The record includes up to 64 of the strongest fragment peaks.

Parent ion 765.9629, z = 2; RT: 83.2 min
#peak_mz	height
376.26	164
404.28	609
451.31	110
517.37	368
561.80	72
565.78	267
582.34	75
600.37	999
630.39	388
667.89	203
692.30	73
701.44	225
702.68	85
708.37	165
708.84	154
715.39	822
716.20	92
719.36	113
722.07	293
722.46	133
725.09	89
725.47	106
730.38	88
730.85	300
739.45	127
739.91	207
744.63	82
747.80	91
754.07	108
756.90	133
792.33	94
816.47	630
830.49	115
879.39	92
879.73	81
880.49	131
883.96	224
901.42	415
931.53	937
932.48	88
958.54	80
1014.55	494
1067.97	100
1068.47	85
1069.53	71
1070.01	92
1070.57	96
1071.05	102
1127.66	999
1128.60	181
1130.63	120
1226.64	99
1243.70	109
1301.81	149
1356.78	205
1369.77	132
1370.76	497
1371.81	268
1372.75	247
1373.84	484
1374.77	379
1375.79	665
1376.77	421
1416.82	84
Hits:
- [TMTpro]-VLLADDQALLR | 99%
Formula: C62[13C]7H120N16[15N]2O20
Calculated mass: 1529.9102 Da
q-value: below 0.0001
Neutral mass: 1529.911 Da
Order not fixed by the main ion series: Q7-A8
Peak identities: {"600.37": "y5", "1127.66": "y10", "931.53": "b6", "715.39": "y6", "816.47": "b5", "404.28": "b1", "1014.55": "y9", "901.42": "y8", "630.39": "b3", "517.37": "b2", "701.44": "b4", "1356.78": "b10", "1128.60": "y10 M+1", "376.26": "a1", "756.90": "p-H2O(2+)", "1130.63": "b8", "830.49": "y7", "451.31": "y8(2+)", "1243.70": "b9", "1226.64": "b9-NH3", "716.20": "y6 M+1", "932.48": "b6 M+1", "582.34": "y5-H2O"}

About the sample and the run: Origin (species): Streptomyces formicae. Enzyme used for proteolysis: trypsin. Spectra were recorded on Orbitrap Eclipse using CID fragmentation. The fragment scans are low resolution (about ±0.5 m/z).